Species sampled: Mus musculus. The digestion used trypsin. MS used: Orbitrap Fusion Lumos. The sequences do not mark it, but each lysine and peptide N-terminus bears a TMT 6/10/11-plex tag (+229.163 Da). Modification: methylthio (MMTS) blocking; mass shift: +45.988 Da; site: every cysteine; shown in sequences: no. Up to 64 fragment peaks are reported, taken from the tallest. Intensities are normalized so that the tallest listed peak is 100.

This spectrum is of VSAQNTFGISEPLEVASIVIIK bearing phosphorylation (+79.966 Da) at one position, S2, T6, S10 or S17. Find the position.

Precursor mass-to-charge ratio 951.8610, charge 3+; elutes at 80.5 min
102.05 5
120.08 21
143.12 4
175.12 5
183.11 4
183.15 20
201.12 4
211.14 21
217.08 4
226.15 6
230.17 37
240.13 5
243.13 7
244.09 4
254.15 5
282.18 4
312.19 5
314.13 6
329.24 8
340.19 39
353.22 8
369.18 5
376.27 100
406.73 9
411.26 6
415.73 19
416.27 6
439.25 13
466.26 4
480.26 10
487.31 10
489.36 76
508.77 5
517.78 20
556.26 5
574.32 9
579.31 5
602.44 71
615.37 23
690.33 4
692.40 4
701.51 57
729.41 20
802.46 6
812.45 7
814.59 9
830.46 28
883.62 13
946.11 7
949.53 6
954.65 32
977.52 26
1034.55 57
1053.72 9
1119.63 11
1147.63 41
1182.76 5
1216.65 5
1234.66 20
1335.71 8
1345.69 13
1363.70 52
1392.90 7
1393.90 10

The modification lies on S17, hence VSAQNTFGISEPLEVAS(ph)IVIIK. Evidence: b10 at 1234.66 and b11 at 1363.70. Fits S17. Does not fit S10. The ion evidence from b8 at 1034.55, b9 at 1147.63 and b11 at 1363.70 matches a modified S17 and not a modification on T6. ion(s): b8 at 1034.55, b9 at 1147.63 and b11 at 1363.70 | fits: S17 | does not fit: S2.

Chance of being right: 99%
Peak assignments:
ion	m/z
y1 +K	376.27
y2 +I	489.36
y3 +I	602.44
y4 +V	701.51
y5 +I	814.59
b1 +V	329.24
b2 +S	416.27
b3 +A	487.31
b4 +Q	615.37
b5 +N	729.41
b6 +T	830.46
b7 +F	977.52
b8 +G	1034.55
b9 +I	1147.63
b10 +S	1234.66
b11 +E	1363.70
y6-H3PO4	883.62
y7-H3PO4	954.65
y8-H3PO4	1053.72
y9-H3PO4	1182.76
y11-H3PO4	1392.90
b6-H2O	812.45
b10-H2O	1216.65
b11-H2O	1345.69
a6	802.46
a7	949.53
a9	1119.63
a11	1335.71
IS-H2O internal	183.11
PL-CO internal	183.15
IS internal	201.12
PL internal	211.14
SE internal	217.08
LE internal	243.13
SEP internal	314.13
EPL internal	340.19
PLEV internal	439.25
immonium E	102.05
immonium F	120.08
whole tag	230.17
y11-H3PO4 M+1	1393.90